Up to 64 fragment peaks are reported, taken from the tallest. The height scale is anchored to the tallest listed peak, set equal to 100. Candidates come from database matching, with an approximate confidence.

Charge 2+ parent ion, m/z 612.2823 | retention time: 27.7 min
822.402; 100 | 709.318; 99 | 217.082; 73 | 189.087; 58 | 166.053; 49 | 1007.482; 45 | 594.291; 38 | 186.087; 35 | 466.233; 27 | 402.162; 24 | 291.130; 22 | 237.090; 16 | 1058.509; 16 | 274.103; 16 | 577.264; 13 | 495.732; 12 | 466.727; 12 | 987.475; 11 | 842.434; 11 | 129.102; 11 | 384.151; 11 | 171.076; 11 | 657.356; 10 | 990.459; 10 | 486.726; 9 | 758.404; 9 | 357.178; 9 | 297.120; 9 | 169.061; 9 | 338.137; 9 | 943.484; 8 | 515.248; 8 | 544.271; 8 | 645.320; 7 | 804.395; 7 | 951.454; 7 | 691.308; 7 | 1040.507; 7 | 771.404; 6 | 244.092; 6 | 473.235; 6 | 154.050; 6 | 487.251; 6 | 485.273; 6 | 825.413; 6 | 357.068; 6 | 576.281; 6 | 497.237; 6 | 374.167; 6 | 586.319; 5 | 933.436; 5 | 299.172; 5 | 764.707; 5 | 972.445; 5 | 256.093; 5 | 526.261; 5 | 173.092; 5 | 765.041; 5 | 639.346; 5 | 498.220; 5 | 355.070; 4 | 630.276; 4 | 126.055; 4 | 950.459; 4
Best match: SEGQLDQKTAM(+15.99)
Confidence: 99%
Calculated monoisotopic mass: 1222.5500 Da | Bond coverage: 9 of 10 | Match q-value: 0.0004 | Taxon: Homo sapiens | Precursor neutral mass: 1222.550 Da | Order not fixed by the main ion series: S1-E2
Labelled peaks: 166.053 is y1; 173.092 is y2-64; 186.087 is int. GQ; 189.087 is a2; 217.082 is b2; 237.090 is y2; 244.092 is int. DQ; 256.093 is b3-18; 274.103 is b3; 299.172 is int. GQL; 338.137 is y3; 357.178 is int. QLD; 374.167 is a4; 384.151 is b4-18; 402.162 is b4; 466.233 is y4; 466.727 is y8-18^2; 473.235 is int. DQKT; 485.273 is int. LDQK; 487.251 is a5; 495.732 is y9-17^2; 497.237 is b5-18; 498.220 is b5-17; 515.248 is b5; 576.281 is y5-18; 577.264 is y5-17; 594.291 is y5; 630.276 is b6; 645.320 is y6-64; 691.308 is y6-18; 709.318 is y6; 758.404 is y7-64; 804.395 is y7-18; 822.402 is y7; 933.436 is y8-17; 943.484 is y9-64; 950.459 is y8; 987.475 is b9; 990.459 is y9-17; 1007.482 is y9; 1040.507 is b10-18; 1058.509 is b10

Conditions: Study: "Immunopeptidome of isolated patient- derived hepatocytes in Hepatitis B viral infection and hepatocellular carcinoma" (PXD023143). The sample was prepared from Homo sapiens. Conditions of this sample: extract: HLA-I bound peptides (immunoprecipitation). The workflow contained no protease digestion step. Instrument: Orbitrap Fusion Lumos (fragmentation by HCD).